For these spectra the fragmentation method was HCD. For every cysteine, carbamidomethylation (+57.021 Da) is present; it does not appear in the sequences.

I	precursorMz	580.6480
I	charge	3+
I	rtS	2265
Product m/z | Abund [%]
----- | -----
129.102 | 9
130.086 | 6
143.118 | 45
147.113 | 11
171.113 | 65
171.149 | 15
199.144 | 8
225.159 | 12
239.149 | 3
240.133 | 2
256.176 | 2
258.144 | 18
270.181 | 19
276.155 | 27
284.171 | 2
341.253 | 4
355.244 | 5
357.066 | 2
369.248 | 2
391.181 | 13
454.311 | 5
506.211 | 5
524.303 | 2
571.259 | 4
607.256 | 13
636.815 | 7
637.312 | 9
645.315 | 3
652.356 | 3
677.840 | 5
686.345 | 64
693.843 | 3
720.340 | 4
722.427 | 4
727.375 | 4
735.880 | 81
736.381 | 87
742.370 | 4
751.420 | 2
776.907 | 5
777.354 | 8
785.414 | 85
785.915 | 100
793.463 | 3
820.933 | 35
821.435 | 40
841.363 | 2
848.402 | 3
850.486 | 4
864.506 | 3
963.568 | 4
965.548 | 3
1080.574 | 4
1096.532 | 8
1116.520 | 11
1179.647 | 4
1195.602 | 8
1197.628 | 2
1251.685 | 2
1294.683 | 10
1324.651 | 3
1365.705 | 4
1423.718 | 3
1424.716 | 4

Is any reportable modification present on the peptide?
No, none.

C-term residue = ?
K, that is, lysine.

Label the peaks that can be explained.
129.102 [y1-H2O] | 130.086 [y1-NH3] | 143.118 [a2] | 147.113 [y1] | 171.113 [b2] | 171.149 [VV-CO internal] | 199.144 [VV internal] | 256.176 [VR internal] | 258.144 [y2-H2O] | 270.181 [b3] | 276.155 [y2] | 341.253 [a4] | 355.244 [VVR internal] | 369.248 [b4] | 391.181 [y3] | 454.311 [VVVR internal] | 506.211 [y4] | 607.256 [y5] | 636.815 [y12^2+] | 637.312 [y12^2+ isotope] | 686.345 [y13^2+] | 720.340 [y6] | 735.880 [y14^2+] | 736.381 [y14^2+ isotope] | 776.907 [y15-NH3^2+] | 777.354 [y7] | 785.414 [y15^2+] | 785.915 [y15^2+ isotope] | 820.933 [y16^2+] | 821.435 [y16^2+ isotope] | 848.402 [y8] | 963.568 [b10] | 1116.520 [y11]

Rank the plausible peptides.
  VAVVVRPGNAGLTDDEK (confident)

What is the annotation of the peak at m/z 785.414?
The peak at m/z 785.414 is the ion y15^2+, which here means the last 15 residues (VVVRPGNAGLTDDEK), charge 2+.